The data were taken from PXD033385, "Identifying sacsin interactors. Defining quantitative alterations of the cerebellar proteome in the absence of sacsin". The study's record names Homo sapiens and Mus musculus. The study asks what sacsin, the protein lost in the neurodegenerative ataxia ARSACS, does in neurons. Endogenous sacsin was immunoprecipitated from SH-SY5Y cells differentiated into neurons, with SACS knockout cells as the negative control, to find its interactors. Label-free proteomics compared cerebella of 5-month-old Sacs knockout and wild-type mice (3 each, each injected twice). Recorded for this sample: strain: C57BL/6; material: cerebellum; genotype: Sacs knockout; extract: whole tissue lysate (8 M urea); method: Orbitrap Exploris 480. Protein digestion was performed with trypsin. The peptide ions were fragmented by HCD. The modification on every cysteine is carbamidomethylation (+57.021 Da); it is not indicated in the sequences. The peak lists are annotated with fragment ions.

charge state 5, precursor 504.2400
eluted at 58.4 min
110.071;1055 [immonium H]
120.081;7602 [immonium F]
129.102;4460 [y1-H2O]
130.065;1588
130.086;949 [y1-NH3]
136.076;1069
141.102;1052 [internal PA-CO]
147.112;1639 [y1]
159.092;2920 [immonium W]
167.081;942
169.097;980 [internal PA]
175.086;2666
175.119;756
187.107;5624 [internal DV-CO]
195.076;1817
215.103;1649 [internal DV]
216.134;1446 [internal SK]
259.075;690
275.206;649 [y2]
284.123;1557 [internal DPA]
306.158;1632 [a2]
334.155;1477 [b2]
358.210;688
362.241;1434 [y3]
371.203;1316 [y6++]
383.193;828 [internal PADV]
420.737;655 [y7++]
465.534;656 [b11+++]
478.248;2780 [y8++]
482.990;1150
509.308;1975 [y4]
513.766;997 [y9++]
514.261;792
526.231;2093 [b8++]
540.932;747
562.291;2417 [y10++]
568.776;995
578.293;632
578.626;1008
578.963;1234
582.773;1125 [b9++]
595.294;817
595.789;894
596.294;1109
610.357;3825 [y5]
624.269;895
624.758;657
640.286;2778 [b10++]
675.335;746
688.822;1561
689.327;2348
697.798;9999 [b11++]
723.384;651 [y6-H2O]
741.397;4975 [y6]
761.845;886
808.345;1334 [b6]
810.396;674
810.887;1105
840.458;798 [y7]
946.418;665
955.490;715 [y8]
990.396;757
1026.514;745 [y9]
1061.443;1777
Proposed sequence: FWAHEHWGLDDPADVMTFSKK
ID confidence: very strong, 99%
Modified residues: none
Elemental formula: C117H161N29O32S
Theoretical neutral mass: 2516.1583 Da
Precursor mass error: +2.1 ppm
Cleavages seen: 15 of 20
Residues the ladder does not order: F1-W2, A3-H6, W7-G8